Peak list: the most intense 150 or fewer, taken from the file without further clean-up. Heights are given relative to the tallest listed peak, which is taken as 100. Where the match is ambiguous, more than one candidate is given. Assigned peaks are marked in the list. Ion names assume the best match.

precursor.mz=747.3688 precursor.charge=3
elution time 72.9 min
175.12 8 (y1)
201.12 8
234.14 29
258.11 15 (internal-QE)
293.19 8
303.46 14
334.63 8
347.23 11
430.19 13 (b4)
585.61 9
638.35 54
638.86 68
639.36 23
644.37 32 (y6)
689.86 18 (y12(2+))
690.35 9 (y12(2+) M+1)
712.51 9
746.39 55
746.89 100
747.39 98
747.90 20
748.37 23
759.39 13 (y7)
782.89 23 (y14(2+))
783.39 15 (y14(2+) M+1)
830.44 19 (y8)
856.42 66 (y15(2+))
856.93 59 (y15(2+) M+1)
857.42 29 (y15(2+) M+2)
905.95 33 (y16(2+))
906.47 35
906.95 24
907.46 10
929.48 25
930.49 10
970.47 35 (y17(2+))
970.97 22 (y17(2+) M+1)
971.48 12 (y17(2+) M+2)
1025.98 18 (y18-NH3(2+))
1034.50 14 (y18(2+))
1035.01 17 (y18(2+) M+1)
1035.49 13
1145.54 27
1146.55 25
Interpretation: TAQEVFADRTYQADGTLTPR
Assignment confidence: very high
Other candidates: n/a
Calculated mass: 2239.0869 Da
Error: -1.0 ppm
Share of listed intensity explained: 40%
Cleavages seen: 10 of 19
From protein: 5-oxoprolinase subunit A (pxpA, A0ABM5M4J7)
Protein positions: 161-180
Organism: Bacillus atrophaeus
Observed mass: 2239.085 Da
Stretches of unproven order: T1-A2, A7-D8, R9-Q12, G15-P19

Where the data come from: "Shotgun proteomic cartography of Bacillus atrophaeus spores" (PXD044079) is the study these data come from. The sample analysed here came from Bacillus atrophaeus ATCC 9372. Sample details: strain: ATCC 9372; material: spores; extract: SDS-PAGE single band, trypsin digest. The proteins had been digested by trypsin. Note that the instrument was Q Exactive HF.